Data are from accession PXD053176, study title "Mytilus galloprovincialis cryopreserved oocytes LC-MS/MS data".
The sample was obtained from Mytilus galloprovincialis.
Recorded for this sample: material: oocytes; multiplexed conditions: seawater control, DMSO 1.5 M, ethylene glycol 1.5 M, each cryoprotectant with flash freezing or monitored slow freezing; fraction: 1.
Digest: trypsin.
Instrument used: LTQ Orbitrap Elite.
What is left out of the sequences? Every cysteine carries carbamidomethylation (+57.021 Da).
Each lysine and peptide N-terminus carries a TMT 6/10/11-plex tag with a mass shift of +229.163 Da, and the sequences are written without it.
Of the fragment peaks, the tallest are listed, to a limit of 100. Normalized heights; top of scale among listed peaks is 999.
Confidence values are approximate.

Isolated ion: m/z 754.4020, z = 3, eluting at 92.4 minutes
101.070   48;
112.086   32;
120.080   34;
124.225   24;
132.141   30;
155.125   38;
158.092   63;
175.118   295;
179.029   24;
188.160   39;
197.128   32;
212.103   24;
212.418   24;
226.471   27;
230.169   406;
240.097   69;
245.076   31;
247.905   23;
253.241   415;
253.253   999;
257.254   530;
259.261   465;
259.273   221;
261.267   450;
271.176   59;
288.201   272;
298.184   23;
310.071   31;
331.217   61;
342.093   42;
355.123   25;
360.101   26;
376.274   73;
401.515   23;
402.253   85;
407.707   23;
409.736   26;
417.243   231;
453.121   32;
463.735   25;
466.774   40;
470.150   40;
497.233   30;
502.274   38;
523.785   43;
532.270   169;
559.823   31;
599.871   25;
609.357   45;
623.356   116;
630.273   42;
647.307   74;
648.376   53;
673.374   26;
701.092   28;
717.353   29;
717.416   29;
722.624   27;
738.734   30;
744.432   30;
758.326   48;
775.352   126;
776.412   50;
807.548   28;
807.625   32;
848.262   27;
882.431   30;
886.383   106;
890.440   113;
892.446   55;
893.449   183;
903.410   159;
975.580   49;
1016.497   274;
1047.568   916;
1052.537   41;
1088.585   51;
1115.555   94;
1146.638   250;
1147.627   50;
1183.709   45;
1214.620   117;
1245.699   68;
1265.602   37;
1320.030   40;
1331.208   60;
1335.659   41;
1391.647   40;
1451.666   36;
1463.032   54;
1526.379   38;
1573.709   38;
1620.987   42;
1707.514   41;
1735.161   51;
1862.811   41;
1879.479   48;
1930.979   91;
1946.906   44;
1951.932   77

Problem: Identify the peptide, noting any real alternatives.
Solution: TKDEDVVIQQDDEIR
Reliability: 99%
Also possible: none

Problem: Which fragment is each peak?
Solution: 175.118 [y1 +R]; 288.201 [y2 +I]; 417.243 [y3 +E]; 532.270 [y4 +D]; 775.352 [y6 +QD]; 903.410 [y7 +Q]; 1016.497 [y8 +I]; 1115.555 [y9 +V]; 1214.620 [y10 +V]; 1573.709 [y13 +DED]; 1930.979 [y14 +K]; 331.217 [b1 +T]; 402.253 [b3++ +KD]; 466.774 [b4++ +E]; 1047.568 [b5 +D]; 1146.638 [b6 +V]; 1245.699 [b7 +V]; 623.356 [b7++]; 158.092 [y1-NH3]; 271.176 [y2-NH3]; 630.273 [y5-NH3]; 758.326 [y6-NH3]; 886.383 [y7-NH3]; 342.093 [DED-H2O internal]; 360.101 [DED internal]; 717.353 [KDED internal]; 101.070 [Imm-Q]; 112.086 [Imm-R-NH3]; 230.169 [intact tag]

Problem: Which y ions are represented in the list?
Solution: y1, y2, y3, y4, y6, y7, y8, y9, y10, y13 and y14.

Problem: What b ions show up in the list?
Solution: b1, b3, b4, b5, b6 and b7.

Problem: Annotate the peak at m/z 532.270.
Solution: m/z 532.270 represents y4, namely the last 4 residues (DEIR), charge 1+.

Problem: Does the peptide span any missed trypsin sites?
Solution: The number of missed sites is 1: after K2.